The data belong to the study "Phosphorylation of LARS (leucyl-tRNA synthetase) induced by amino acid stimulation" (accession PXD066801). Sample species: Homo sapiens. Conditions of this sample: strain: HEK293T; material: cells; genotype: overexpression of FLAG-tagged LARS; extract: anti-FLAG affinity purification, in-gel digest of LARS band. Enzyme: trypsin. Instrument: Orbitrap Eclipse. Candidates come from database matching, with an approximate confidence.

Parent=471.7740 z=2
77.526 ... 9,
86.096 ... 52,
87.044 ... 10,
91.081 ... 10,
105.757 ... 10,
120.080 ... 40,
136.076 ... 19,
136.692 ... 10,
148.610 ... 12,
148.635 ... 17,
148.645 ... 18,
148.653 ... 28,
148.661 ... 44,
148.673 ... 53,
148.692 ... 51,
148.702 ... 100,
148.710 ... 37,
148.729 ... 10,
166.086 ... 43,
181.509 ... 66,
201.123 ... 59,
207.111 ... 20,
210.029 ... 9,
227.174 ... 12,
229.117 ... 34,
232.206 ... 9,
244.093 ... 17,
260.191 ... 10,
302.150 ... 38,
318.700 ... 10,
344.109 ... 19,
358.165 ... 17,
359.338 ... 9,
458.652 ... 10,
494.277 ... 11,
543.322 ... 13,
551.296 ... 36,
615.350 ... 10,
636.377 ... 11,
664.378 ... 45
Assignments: 166.086 y1 +F, 201.123 b2 +IS, 494.277 b5 +GHV, 551.296 b6 +G, 664.378 b7 +I, 86.096 Imm-L/I, 120.080 Imm-F
Proposed peptide: ISGHVGIIF
Certainty: confident
Modified residues: none; Formula: C45H71N11O11; Mass error: -0.0 ppm; Neutral mass: 941.533 Da; Stretches of unproven order: I1-S2, G3-V5